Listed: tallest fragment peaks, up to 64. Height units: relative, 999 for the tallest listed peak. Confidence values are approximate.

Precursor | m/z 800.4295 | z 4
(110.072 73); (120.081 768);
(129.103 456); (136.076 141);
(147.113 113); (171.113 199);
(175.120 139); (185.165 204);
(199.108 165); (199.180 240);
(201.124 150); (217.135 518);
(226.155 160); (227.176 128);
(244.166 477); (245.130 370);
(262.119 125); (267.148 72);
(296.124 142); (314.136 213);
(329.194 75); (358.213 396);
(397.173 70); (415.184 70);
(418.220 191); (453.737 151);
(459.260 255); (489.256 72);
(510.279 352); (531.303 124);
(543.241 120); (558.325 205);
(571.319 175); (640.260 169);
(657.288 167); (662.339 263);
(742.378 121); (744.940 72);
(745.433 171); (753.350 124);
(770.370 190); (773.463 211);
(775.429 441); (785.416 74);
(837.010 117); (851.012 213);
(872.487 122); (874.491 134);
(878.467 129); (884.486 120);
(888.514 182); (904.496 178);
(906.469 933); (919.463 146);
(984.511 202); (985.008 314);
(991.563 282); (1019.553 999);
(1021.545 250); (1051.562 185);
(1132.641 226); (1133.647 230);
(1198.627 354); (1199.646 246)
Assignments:
m/z 147.113: y1
m/z 244.166: y2
m/z 358.213: y3
m/z 459.260: y4
m/z 558.325: y5
m/z 773.463: y7
m/z 904.496: y8
m/z 1051.562: y9
m/z 1198.627: y10
m/z 984.511: y17 2+
m/z 262.119: b2
m/z 418.220: b3
m/z 662.339: b5
m/z 775.429: b6
m/z 906.469: b7
m/z 453.737: b7 2+
m/z 1019.553: b8
m/z 510.279: b8 2+
m/z 1132.641: b9
m/z 129.103: y1-H2O
m/z 226.155: y2-H2O
m/z 878.467: b15-H2O 2+
m/z 991.563: a8
m/z 171.113: internal PT-CO
m/z 199.108: internal PT
m/z 199.180: internal II-CO
m/z 201.124: internal VT
m/z 217.135: internal PF-CO
m/z 227.176: internal II
m/z 245.130: internal PF
m/z 296.124: internal PTD-H2O
m/z 314.136: internal PTD
m/z 415.184: internal PTDT
m/z 489.256: internal PFLM
m/z 543.241: internal PTDTQ
m/z 657.288: internal PTDTQN
m/z 120.081: imm(F)
m/z 985.008: y17 2+ isotope
m/z 1133.647: b9 isotope
Hits:
1. FNRPFLMIIVPTDTQNIFFMSKVTNPK - 99%
Modified residues: none; Elemental formula: C149H232N36O38S2; Theoretical neutral mass: 3197.6770 Da; Precursor mass error: +3.7 ppm; Share of listed intensity explained: 76%; Bond coverage: 17 of 26; Precursor neutral mass: 3197.689 Da

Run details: The sample is from Homo sapiens. Digest: trypsin. Method used for fragmentation: HCD.